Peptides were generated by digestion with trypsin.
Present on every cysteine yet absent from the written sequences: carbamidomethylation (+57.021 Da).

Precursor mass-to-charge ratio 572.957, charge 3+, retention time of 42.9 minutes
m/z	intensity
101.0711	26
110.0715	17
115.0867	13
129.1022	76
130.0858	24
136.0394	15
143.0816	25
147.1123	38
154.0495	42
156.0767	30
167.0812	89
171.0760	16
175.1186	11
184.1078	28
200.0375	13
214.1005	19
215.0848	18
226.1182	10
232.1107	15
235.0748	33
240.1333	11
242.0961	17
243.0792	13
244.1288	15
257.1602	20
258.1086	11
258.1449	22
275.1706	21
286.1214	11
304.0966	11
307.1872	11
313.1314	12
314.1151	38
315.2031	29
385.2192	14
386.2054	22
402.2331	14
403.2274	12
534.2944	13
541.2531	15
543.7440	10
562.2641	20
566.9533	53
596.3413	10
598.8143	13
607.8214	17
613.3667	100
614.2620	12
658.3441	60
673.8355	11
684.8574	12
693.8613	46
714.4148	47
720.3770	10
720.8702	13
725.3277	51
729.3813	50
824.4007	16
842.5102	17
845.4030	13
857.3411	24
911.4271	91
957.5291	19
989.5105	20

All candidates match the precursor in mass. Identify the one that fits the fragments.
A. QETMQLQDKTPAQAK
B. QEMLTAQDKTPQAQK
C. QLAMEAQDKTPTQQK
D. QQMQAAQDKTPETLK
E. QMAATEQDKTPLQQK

E, QMAATEQDKTPLQQK. The number of matched b and y ions is 2 for A, 3 for B, 3 for C, 1 for D and 12 for E.

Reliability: 99%
Peak labels:
101.0711  a1
115.0867  AA-CO internal
129.1022  y1-H2O
130.0858  y1-NH3
143.0816  AA internal
147.1123  y1
232.1107  a2
242.0961  b2-H2O
243.0792  b2-NH3
244.1288  DK internal
257.1602  y2-H2O
258.1086  EQ internal
258.1449  y2-NH3
275.1706  y2
307.1872  y5++
313.1314  b3-H2O
314.1151  b3-NH3
385.2192  y3-H2O
386.2054  y3-NH3
403.2274  y3
534.2944  y9-H2O++
543.7440  b10-H2O++
566.9533  prec-H2O+++
596.3413  y5-NH3
598.8143  y10-H2O++
607.8214  y10++
613.3667  y5
614.2620  b6-H2O
658.3441  y11++
684.8574  y12-H2O++
693.8613  y12++
714.4148  y6
720.3770  y13-H2O++
720.8702  y13-NH3++
729.3813  y13++
842.5102  y7
857.3411  b8-H2O
957.5291  y8